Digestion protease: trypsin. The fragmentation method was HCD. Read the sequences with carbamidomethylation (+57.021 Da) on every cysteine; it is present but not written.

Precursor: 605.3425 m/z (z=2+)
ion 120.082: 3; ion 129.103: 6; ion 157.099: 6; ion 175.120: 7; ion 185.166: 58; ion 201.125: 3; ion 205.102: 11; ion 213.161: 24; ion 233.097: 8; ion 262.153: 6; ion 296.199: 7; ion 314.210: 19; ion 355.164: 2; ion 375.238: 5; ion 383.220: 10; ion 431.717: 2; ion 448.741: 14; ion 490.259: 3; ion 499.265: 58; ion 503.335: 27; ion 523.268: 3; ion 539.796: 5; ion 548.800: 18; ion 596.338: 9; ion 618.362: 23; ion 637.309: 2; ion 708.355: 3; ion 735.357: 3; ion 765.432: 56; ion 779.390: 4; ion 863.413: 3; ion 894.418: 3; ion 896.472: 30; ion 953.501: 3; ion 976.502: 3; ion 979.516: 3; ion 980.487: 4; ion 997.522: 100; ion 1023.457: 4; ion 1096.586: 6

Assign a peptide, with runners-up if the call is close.
LVTMFDKLSR
Est. probability: 99%
Other contenders: n/a

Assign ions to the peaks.
175.120 is y1 | 262.153 is y2 | 375.238 is y3 | 503.335 is y4 | 618.362 is y5 | 765.432 is y6 | 383.220 is y6^2+ | 896.472 is y7 | 448.741 is y7^2+ | 997.522 is y8 | 499.265 is y8^2+ | 1096.586 is y9 | 548.800 is y9^2+ | 213.161 is b2 | 314.210 is b3 | 979.516 is y8-18 | 980.487 is y8-17 | 490.259 is y8-18^2+ | 539.796 is y9-18^2+ | 296.199 is b3-18 | 185.166 is a2 | 596.338 is precursor-18^2+ | 201.125 is int. VT | 205.102 is int. TM-28 | 233.097 is int. TM | 120.082 is immonium F

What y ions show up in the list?
y1, y2, y3, y4, y5, y6, y7, y8 and y9.

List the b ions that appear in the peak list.
b2 and b3.

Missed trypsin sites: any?
1 missed, following K7.

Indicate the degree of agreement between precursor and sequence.
The m/z calculates to 605.3366, so the error is +9.7 ppm.